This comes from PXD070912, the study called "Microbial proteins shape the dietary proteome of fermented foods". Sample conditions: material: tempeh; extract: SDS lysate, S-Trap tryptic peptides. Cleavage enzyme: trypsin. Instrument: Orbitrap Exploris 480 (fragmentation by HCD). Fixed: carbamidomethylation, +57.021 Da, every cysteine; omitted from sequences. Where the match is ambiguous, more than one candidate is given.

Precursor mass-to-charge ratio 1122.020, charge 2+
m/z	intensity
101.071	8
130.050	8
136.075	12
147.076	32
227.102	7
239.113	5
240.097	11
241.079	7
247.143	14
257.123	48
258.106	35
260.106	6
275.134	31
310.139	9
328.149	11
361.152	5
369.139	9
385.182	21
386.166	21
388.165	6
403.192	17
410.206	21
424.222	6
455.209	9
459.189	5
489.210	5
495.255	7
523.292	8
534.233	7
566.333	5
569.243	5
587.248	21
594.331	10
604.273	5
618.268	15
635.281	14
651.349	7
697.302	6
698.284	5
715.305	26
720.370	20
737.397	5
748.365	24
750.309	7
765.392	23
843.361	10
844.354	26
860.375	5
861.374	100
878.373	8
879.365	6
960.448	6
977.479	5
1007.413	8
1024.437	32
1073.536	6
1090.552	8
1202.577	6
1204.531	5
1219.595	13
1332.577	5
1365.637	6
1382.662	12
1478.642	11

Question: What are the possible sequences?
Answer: VFYLAGNPDIEYPETMQQQ (confidence 99%)

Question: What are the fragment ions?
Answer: 861.374 is y_7; 257.123 is y_2-H2O; 258.106 is y_2-NH3; 1024.437 is y_8; 147.076 is y_1; 275.134 is y_2; 844.354 is y_7-NH3; 715.305 is int. PETMQQ; 748.365 is b_7-NH3; 765.392 is b_7; 410.206 is b_3; 385.182 is y_3-H2O; 587.248 is int. PETMQ; 386.166 is y_3-NH3; 403.192 is y_3; 247.143 is b_2; 635.281 is y_5; 1219.595 is b_11; 136.075 is Y immonium; 1382.662 is b_12; 328.149 is int. PET; 1478.642 is y_12; 594.331 is b_5; 843.361 is y_7-H2O; 310.139 is int. PET-H2O; 455.209 is int. PDIE; 101.071 is Q immonium; 130.050 is y_1-NH3; 523.292 is b_4; 1090.552 is b_10; 1007.413 is y_8-NH3; 534.233 is y_4; 651.349 is b_6; 227.102 is int. PE; 1365.637 is b_12-NH3; 1202.577 is b_11-NH3; 388.165 is int. MQQ; 260.106 is int. MQ; 424.222 is int. FYL; 1073.536 is b_10-NH3; 960.448 is b_9-NH3; 737.397 is a_7; 977.479 is b_9; 566.333 is a_5; 489.210 is int. TMQQ; 361.152 is int. TMQ; 459.189 is int. PETM